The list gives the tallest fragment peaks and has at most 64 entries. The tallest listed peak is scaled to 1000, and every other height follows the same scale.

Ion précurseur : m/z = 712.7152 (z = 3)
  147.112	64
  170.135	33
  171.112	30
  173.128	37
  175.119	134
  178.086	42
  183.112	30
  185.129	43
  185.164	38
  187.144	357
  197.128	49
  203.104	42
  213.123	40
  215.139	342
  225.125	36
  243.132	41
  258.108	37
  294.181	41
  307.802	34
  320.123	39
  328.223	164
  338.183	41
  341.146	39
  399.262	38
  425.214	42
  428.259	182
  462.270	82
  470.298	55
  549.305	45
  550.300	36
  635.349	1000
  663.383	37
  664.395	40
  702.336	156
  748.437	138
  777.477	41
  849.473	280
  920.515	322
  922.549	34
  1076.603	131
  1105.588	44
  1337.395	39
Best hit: TLLAAGTTDSEGVATLPLSYR [90%]
Bonds covered: 12 of 20
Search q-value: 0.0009
Protein: Protein FAM171A2 (Fam171a2, A2A699)
Precursor neutral mass: 2135.124 Da
Residues the ladder does not order: T1-L2, G6-E11, G12-V13, P17-L18
Annotated peaks:
  147.112	64 ?
  170.135	33 ?
  171.112	30 int(VA)
  173.128	37 ?
  175.119	134 y1
  178.086	42 ?
  183.112	30 ?
  185.129	43 int(LA)
  185.164	38 ?
  187.144	357 a2
  197.128	49 b2-H2O
  203.104	42 int(TT)
  213.123	40 ?
  215.139	342 b2
  225.125	36 ?
  243.132	41 ?
  258.108	37 ?
  294.181	41 ?
  307.802	34 ?
  320.123	39 ?
  328.223	164 b3
  338.183	41 y2
  341.146	39 ?
  399.262	38 b4
  425.214	42 y3
  428.259	182 ?
  462.270	82 ?
  470.298	55 b5
  549.305	45 ?
  550.300	36 ?
  635.349	1000 y5
  663.383	37 ?
  664.395	40 ?
  702.336	156 ?
  748.437	138 y6
  777.477	41 ?
  849.473	280 y7
  920.515	322 y8
  922.549	34 ?
  1076.603	131 y10
  1105.588	44 ?
  1337.395	39 ?

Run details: The sample analysed here came from Mus musculus. Recorded for this sample: material: whole brain lysate immunoprecipitate; treatment: anti-Gαo IP, GDP; dose: 100 µM nucleotide; extract: gel plug in-gel tryptic digest. The proteins had been digested by trypsin. Fragmentation was carried out by HCD, with Q Exactive Plus as the instrument.